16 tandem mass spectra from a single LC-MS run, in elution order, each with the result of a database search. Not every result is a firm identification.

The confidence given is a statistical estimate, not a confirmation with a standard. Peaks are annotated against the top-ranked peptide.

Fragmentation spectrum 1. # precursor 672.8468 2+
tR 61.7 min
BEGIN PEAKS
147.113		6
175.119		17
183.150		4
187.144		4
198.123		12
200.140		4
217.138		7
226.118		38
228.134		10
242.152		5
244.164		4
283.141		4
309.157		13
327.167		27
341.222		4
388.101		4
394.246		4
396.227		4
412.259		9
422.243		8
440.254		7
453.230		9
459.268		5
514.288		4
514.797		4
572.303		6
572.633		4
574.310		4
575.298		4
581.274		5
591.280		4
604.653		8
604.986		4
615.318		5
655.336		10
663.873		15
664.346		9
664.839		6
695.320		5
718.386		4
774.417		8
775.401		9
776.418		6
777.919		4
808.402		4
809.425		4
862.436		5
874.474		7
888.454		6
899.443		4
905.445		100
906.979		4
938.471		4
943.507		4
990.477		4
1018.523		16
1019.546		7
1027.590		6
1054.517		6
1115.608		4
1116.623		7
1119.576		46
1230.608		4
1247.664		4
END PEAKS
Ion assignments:
ion	m/z
y1	175.119
y4	581.274
y5	695.320
y6	808.402
y7	905.445
y7(2+)	453.230
y8	1018.523
y9	1119.576
b2	226.118
b3	327.167
b4	440.254
y10-NH3	1230.608
y10-H2O(2+)	615.318
b3-H2O	309.157
b4-H2O	422.243
a2	198.123
precursor-NH3(2+)	664.346
internal LN-CO	200.140
internal LN	228.134
Top candidate: PQTLPLNYQDR 0.99
Precursor mass error: -3.2 ppm
Explained intensity: 58%

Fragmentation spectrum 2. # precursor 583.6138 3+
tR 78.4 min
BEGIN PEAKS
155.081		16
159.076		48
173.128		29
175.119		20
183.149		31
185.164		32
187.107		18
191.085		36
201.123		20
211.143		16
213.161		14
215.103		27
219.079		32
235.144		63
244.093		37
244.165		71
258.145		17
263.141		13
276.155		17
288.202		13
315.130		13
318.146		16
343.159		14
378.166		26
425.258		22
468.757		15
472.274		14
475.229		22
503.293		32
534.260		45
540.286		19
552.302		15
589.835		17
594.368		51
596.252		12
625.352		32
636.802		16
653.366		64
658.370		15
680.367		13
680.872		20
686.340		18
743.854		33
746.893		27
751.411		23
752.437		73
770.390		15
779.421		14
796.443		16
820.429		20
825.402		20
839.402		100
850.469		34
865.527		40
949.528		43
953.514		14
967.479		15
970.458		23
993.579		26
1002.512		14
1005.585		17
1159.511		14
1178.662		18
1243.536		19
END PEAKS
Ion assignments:
ion	m/z
y2	244.165
y3(2+)	187.107
y9	1159.511
y10(2+)	636.802
y11(2+)	686.340
y12(2+)	743.854
b2	263.141
b3	378.166
b8	970.458
a2	235.144
Top candidate: VYDVLDQHQMFEPK 0.99
Precursor mass error: -2.5 ppm
Explained intensity: 17%

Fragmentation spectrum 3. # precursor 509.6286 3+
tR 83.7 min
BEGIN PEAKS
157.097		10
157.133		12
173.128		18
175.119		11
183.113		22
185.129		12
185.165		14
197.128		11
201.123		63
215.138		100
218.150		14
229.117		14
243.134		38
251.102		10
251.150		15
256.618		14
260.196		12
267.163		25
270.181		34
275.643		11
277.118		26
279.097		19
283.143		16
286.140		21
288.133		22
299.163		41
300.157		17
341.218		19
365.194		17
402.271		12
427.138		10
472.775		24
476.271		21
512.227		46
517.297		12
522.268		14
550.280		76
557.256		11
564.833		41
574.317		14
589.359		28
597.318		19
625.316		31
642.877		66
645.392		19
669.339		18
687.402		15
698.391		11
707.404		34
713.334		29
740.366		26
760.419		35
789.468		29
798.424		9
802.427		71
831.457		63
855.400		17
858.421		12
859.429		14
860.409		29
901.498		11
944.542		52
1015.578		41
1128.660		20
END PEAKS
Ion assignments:
ion	m/z
y2	218.150
y4	402.271
y5	517.297
y6	645.392
y7	760.419
y8	831.457
y9	944.542
y9(2+)	472.775
y10	1015.578
y11	1128.660
y11(2+)	564.833
y13(2+)	642.877
y14(2+)	707.404
b2	243.134
b3	300.157
y2-NH3	201.123
y14-H2O(2+)	698.391
a2	215.138
internal GV	157.097
internal LA-CO	157.133
internal LA	185.129
internal DL	229.117
internal GVL	270.181
internal EGV	286.140
internal GVLA	341.218
Top candidate: LEGVLALADKDLAAK 0.75

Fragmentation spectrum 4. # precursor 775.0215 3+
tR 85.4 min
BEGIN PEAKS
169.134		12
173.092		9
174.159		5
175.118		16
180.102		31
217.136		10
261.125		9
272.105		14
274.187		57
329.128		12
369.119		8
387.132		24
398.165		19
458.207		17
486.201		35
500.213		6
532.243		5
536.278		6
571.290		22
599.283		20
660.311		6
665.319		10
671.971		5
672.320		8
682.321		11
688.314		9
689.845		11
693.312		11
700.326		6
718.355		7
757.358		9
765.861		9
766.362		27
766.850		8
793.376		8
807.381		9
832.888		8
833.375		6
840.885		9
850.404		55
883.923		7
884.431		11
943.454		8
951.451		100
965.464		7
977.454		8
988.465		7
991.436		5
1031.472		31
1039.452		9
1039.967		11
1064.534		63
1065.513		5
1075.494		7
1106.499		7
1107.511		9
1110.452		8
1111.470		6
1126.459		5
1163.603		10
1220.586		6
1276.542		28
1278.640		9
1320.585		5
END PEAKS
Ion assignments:
ion	m/z
y1	175.118
y4	532.243
y5	660.311
y6	807.381
y9	1126.459
y14(2+)	840.885
y18(2+)	1039.452
y18(3+)	693.312
b10-H2O	1065.513
a2	217.136
Top candidate: LMPGQDPDKTIGDM[Oxidation]FQNQDR via the M+1 peak 0.45 or LM[Oxidation]PGQDPDKTIGDMFQNQDR via the M+1 peak 0.35

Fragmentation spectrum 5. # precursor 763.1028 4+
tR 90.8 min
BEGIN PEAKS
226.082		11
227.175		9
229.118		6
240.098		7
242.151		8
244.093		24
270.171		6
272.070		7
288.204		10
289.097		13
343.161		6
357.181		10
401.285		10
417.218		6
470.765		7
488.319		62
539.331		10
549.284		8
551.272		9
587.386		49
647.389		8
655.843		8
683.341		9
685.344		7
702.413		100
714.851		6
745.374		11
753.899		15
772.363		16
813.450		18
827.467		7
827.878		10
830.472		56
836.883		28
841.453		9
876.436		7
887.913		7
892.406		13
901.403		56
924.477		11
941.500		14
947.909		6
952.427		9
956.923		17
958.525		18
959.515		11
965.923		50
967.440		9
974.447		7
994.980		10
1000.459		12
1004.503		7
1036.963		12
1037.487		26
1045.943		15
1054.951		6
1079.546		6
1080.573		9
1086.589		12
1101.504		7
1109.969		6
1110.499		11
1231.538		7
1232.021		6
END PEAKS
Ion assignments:
ion	m/z
y2	288.204
y3	401.285
y4	488.319
y5	587.386
y6	702.413
y7	830.472
y8	958.525
b2	244.093
b3	343.161
b7	876.436
b8	1004.503
b11(2+)	714.851
b12(2+)	772.363
b13(2+)	836.883
b14(2+)	901.403
b15(2+)	965.923
b16(2+)	1045.943
b17(2+)	1109.969
y7-NH3	813.450
y8-NH3	941.500
y8-H2O(2+)	470.765
y9-NH3(2+)	551.272
b2-H2O	226.082
b13-H2O(2+)	827.878
b14-H2O(2+)	892.406
b15-H2O(2+)	956.923
internal LL	227.175
internal LQ	242.151
internal C[Carbamidomethyl]Q	289.097
Top candidate: ENVKEYLQTHWDEEEC[Carbamidomethyl]QQDVSLLR via the M+1 peak 0.98
Explained intensity: 67%

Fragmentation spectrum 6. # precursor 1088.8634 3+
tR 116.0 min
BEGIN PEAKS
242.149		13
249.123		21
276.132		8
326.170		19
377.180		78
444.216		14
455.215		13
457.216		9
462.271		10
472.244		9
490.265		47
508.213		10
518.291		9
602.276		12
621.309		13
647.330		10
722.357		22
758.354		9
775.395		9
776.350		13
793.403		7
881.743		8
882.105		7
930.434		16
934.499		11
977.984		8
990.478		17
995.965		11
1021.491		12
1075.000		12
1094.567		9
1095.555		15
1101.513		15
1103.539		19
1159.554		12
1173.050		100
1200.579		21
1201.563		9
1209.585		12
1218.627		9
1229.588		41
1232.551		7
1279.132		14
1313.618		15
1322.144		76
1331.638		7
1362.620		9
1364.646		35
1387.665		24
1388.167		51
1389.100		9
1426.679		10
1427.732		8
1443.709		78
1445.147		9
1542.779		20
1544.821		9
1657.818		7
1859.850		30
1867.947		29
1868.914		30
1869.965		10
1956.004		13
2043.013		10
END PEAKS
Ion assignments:
ion	m/z
y4	518.291
y5	647.330
y6	775.395
y8	990.478
y12	1443.709
y12(2+)	722.357
y13	1542.779
y14	1657.818
y16	1867.947
y17(2+)	977.984
y18(2+)	1021.491
y20(2+)	1159.554
y23(2+)	1322.144
y24(2+)	1387.665
b2	249.123
b3	377.180
b4	490.265
b5	621.309
y6-NH3	758.354
y10-H2O	1200.579
y10-NH3	1201.563
y12-NH3	1426.679
y23-NH3(2+)	1313.618
a4	462.271
internal QI	242.149
internal FQ	276.132
internal PEV	326.170
internal PEVE	455.215
y24(2+) iso1	1388.167
Top candidate: TFQIMPEVEFSSPLDVPQDISQQEDQKK via the M+1 peak 0.99
Explained intensity: 54%

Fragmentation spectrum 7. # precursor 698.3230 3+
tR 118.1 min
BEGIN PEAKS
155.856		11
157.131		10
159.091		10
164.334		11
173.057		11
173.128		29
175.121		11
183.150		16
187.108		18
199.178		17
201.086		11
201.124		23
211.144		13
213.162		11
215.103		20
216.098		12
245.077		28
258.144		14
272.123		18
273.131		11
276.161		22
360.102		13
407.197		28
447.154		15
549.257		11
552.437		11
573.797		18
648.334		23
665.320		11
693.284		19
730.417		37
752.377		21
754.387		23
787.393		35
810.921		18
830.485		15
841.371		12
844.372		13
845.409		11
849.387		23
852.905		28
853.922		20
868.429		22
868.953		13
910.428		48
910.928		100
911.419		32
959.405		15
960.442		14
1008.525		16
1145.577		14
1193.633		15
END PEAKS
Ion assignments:
ion	m/z
y3	407.197
y6	730.417
y8	1008.525
y9	1145.577
y13(2+)	787.393
y14(2+)	852.905
y15(2+)	910.428
b2	173.057
b3	272.123
y2-H2O	258.144
internal DMAE	447.154
y15(2+) iso1	910.928
Top candidate: GDVDMAEVEHFMPILMEK via the M+2 peak 0.90
Explained intensity: 36%

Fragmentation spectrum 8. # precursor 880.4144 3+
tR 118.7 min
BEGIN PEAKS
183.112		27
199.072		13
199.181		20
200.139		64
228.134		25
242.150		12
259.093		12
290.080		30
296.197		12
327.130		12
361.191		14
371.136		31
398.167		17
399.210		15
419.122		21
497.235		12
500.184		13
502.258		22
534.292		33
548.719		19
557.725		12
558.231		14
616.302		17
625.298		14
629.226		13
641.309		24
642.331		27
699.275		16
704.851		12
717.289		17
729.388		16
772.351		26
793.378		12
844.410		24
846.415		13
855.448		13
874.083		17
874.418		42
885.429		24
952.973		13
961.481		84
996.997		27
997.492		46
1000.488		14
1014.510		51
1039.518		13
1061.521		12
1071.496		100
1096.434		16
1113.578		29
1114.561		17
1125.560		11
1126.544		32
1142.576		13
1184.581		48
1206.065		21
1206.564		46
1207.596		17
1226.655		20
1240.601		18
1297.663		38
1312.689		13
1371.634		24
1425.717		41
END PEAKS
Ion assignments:
ion	m/z
y3	399.210
y5	641.309
y6	772.351
y7	885.429
y9	1071.496
y10	1184.581
y11	1297.663
y12	1425.717
y15(2+)	855.448
y17(2+)	961.481
y18(2+)	996.997
y19(2+)	1061.521
y21(2+)	1206.065
b2	228.134
b6	717.289
y12-NH3(2+)	704.851
y17-NH3(2+)	952.973
b3-NH3	371.136
b4-NH3	500.184
b5-NH3	629.226
b6-H2O	699.275
b10-H2O	1096.434
a2	200.139
precursor-H2O(3+)	874.083
precursor-NH3(3+)	874.418
internal QL	242.150
internal EE	259.093
internal C[Carbamidomethyl]E	290.080
internal PDN	327.130
internal APDN	398.167
internal C[Carbamidomethyl]EE	419.122
internal PDNAV	497.235
internal PDNAVQ	625.298
y18(2+) iso1	997.492
y21(2+) iso1	1206.564
Top candidate: QVC[Carbamidomethyl]EEAPDNAVQLLGELMNQSHR via the M+1 peak 0.99
Explained intensity: 63%

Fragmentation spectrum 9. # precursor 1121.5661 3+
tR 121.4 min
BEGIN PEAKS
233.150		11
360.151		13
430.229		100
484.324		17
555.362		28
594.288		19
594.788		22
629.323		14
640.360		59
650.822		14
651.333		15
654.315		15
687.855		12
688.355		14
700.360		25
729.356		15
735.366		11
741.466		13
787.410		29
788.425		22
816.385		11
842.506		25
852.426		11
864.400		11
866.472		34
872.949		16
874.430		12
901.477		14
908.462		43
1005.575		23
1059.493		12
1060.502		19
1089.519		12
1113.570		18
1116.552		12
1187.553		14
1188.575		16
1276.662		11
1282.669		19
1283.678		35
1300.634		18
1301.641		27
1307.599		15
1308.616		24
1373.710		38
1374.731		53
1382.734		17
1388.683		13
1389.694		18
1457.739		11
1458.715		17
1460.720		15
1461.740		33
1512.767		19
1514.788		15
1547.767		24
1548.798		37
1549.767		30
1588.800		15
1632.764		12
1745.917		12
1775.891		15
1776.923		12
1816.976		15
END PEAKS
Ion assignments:
ion	m/z
y4	430.229
y6	640.360
y8	901.477
y11	1276.662
y12	1373.710
y13	1460.720
y14	1547.767
b5	629.323
b6	700.360
b8	874.430
b10	1059.493
b11	1187.553
b11(2+)	594.288
b12	1300.634
b12(2+)	650.822
b14-NH3(2+)	729.356
b27-H2O(2+)	1457.739
internal PFD	360.151
b11(2+) iso1	594.788
b10 iso1	1060.502
b12 iso1	1301.641
Top candidate: RLETEASSGQQLSSLNLSSPFDLNFPLPGEK via the M+1 peak 0.75 or RLETEASSGQQLSSLN[Deamidated]LSSPFDLNFPLPGEK 0.15

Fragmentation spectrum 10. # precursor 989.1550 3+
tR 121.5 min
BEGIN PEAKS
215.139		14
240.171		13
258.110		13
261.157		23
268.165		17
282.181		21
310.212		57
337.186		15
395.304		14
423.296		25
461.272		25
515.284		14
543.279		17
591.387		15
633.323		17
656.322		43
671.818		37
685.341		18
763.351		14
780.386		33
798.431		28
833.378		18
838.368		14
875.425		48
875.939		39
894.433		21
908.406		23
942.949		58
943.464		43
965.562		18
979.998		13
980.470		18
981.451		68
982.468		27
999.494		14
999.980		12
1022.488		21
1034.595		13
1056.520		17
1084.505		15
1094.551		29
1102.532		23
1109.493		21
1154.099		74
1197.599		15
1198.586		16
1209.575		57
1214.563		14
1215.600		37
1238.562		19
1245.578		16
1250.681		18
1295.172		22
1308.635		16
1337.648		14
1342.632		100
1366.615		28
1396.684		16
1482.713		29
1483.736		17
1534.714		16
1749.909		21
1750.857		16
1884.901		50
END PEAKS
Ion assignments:
ion	m/z
y2	261.157
y4	461.272
y6	633.323
y7	780.386
y8	894.433
y9	981.451
y10	1094.551
y11	1209.575
y12	1308.635
y14	1482.713
y17(2+)	875.425
b7	685.341
b8	798.431
b11	1102.532
b12	1215.600
y7-NH3	763.351
b3-H2O	268.165
b11-H2O	1084.505
b12-H2O	1197.599
b12-NH3	1198.586
Top candidate: LATAAEQIC[Carbamidomethyl]SGLPGLSSVDISNFGDSINK via the M+1 peak 0.99
Explained intensity: 33%

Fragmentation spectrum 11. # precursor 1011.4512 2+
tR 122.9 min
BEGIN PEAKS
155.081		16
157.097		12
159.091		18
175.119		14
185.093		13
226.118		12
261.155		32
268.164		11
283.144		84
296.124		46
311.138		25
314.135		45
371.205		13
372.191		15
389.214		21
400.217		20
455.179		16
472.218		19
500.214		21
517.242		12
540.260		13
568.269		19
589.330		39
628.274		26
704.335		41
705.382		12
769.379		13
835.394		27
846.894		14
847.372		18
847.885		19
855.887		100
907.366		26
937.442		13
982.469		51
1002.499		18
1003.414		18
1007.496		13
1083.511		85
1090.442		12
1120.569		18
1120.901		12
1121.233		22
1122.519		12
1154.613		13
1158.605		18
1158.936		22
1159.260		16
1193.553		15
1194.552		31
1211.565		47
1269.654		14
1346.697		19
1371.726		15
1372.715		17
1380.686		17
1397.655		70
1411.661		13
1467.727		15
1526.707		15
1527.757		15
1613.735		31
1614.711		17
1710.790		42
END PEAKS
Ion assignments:
ion	m/z
y2	261.155
y3	389.214
y5	589.330
y7	835.394
y8	982.469
y9	1083.511
y10	1211.565
y11	1397.655
y12	1526.707
y13	1613.735
y14	1710.790
y14(2+)	855.887
y15(2+)	937.442
b2	311.138
y3-H2O	371.205
y3-NH3	372.191
y10-H2O	1193.553
y10-NH3	1194.552
y14-H2O(2+)	846.894
y14-NH3(2+)	847.372
b13-H2O	1614.711
a2	283.144
internal PS-CO	157.097
internal PS	185.093
internal PSE-H2O	296.124
internal PSE	314.135
internal PSEW	500.214
internal PSEWQ	628.274
W immonium	159.091
Top candidate: FYPSEWQTFMDSLQNK via the M+1 peak 0.99
Explained intensity: 63%

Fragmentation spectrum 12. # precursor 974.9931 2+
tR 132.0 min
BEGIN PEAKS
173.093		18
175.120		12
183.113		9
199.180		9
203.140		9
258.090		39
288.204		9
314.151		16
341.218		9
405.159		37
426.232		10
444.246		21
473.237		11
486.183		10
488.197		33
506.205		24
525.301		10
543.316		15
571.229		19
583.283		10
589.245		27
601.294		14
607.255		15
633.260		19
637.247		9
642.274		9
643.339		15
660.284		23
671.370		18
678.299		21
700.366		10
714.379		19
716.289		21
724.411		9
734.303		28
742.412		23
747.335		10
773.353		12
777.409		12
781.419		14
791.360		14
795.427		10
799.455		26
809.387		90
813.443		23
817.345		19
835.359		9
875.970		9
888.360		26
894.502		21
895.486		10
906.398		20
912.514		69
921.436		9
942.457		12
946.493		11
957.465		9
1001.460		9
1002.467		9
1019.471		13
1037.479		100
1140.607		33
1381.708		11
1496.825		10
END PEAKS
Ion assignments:
ion	m/z
y2	203.140
y7	809.387
y9	1037.479
b5	444.246
b6	543.316
b7	671.370
b8	742.412
b10	912.514
b12	1140.607
y9-H2O	1019.471
b5-H2O	426.232
b6-H2O	525.301
b9-H2O	781.419
b10-H2O	894.502
b10-NH3	895.486
internal PC[Carbamidomethyl]F	405.159
internal PMPC[Carbamidomethyl]	486.183
internal PC[Carbamidomethyl]FT	506.205
internal PC[Carbamidomethyl]FTT	607.255
internal PMPC[Carbamidomethyl]FT	734.303
Top candidate: VVSTGVQAGIPMPC[Carbamidomethyl]FTTAL 0.90
Precursor mass error: -4.2 ppm
Explained intensity: 46%

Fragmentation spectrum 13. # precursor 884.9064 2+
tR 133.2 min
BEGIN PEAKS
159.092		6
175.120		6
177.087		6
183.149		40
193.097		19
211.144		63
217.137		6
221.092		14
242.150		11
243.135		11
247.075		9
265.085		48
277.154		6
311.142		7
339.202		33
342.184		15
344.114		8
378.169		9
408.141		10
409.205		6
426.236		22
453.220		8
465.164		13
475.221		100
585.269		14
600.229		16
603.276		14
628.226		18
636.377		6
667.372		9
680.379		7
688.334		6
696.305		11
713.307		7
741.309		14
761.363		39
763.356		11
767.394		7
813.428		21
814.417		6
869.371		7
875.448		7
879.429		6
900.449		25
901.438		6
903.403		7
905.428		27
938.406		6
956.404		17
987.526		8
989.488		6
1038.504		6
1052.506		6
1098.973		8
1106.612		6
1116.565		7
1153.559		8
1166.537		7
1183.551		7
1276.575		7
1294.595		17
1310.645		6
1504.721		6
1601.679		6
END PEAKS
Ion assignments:
ion	m/z
y2	265.085
y3	378.169
y4	475.221
y5	603.276
y8	900.449
b2	221.092
b4	465.164
b5	628.226
b6	741.309
b7	869.371
b8	956.404
b10	1166.537
b11	1294.595
b13	1504.721
y2-H2O	247.075
y5-H2O	585.269
b11-H2O	1276.575
a2	193.097
a5	600.229
internal PL-CO	183.149
internal PL	211.144
internal LQ	242.150
internal YL	277.154
internal PLQ	339.202
internal PLM	342.184
internal YED	408.141
internal LQSP	426.236
internal PLQPLM	680.379
Top candidate: GYEDYLQSPLQPLMD 0.99
Precursor mass error: -2.4 ppm
Explained intensity: 64%

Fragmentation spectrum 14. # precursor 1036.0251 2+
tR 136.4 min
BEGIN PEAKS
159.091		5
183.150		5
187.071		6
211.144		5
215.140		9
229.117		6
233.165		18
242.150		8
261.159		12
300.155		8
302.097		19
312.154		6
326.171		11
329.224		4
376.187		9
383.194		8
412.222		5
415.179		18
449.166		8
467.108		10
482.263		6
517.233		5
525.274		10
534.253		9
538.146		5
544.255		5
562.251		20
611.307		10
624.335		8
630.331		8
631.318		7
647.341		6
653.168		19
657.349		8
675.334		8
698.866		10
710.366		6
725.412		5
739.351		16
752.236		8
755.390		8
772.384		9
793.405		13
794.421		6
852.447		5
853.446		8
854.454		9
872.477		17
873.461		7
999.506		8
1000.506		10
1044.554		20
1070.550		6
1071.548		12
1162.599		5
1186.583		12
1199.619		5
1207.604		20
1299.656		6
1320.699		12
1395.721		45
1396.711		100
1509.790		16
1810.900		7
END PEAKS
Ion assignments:
ion	m/z
y4	525.274
y5	624.335
y6	739.351
y7	852.447
y8	999.506
y9	1070.550
y12	1395.721
b2	261.159
b3	376.187
b5	562.251
b6	675.334
b7	772.384
b9	1000.506
b10	1071.548
a2	233.165
a5	534.253
a6	647.341
internal GEL	300.155
internal DGE	302.097
internal PLD	326.171
internal LDGE	415.179
y7 iso1	853.446
y7 iso2	854.454
Top candidate: FLDGELPLDAFIDVYQSK via the M+1 peak 0.99
Explained intensity: 39%

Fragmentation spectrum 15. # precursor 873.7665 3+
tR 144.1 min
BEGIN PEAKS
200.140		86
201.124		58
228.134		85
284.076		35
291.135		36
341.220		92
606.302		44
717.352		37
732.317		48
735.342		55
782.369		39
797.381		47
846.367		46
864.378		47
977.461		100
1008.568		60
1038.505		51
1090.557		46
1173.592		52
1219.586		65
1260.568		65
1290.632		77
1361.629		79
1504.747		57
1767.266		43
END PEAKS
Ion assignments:
ion	m/z
y6	606.302
y7	735.342
y8	864.378
y9	977.461
y10	1090.557
y11	1219.586
y12	1290.632
y14	1504.747
b2	228.134
b3	341.220
y8-H2O	846.367
a2	200.140
Top candidate: NILIMAGDEASTIAEIIEECGGLEK 0.90
Precursor mass error: -1.6 ppm
Explained intensity: 55%

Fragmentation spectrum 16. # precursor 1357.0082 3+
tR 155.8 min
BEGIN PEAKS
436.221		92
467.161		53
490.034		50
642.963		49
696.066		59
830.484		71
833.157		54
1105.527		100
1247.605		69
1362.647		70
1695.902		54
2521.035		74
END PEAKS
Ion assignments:
ion	m/z
y4	436.221
y8	830.484
y10	1105.527
y12	1247.605
y13	1362.647
Top candidate: INLTGEMDTFSTVISSSIQLLVQDLDAAC[Carbamidomethyl]DPALIAMSK via the M+1 peak 0.45 or IN[Deamidated]LTGEMDTFSTVISSSIQLLVQDLDAAC[Carbamidomethyl]DPALIAMSK 0.05

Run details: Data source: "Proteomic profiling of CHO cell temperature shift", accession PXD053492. Sample origin: Cricetulus griseus. Conditions of this sample: strain: CHO-K1 (monoclonal antibody producing); material: cells; medium: SFM-II; treatment: 37 °C (no shift). The protein sample was treated with trypsin for digestion. Fragmentation: HCD; instrument: Orbitrap Eclipse.